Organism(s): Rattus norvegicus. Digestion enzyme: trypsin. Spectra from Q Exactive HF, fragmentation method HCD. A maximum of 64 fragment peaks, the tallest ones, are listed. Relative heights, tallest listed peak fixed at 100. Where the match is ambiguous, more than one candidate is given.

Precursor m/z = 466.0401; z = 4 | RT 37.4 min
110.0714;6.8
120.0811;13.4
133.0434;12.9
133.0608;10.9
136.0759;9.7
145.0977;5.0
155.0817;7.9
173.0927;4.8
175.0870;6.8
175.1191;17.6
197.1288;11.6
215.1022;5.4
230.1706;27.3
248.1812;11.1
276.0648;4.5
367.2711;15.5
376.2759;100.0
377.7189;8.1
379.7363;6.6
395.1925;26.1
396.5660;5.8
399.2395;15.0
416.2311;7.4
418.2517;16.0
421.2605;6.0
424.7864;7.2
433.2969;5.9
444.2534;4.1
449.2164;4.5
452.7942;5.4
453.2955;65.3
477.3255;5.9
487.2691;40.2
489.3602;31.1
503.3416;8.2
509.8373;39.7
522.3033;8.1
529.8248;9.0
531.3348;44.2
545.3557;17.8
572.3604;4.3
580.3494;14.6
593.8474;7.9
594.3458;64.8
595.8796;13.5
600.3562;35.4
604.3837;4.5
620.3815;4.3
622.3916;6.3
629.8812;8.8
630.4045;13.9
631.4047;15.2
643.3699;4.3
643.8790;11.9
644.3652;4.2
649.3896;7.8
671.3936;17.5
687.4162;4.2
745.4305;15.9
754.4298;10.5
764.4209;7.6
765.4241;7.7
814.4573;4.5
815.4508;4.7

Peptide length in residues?
12 residues in total.

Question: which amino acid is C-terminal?
Lysine (K).

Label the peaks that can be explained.
y1 = 376.2759, y2^2+ = 367.2711, y3^2+ = 424.7864, y4^2+ = 453.2955, y5^2+ = 509.8373, y6^2+ = 545.3557, y7^2+ = 595.8796, y8^2+ = 631.4047, b2 = 416.2311, b3 = 487.2691, b4 = 600.3562, b5 = 671.3936, y8-18^2+ = 622.3916, b6-18 = 754.4298, a4 = 572.3604, internal-AT-28 = 145.0977, internal-AT-18 = 155.0817, internal-AT = 173.0927, cleaved tag = 230.1706

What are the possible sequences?
(tmt)-DAALATALGDK(tmt)K(tmt)
Confidence in the match: secure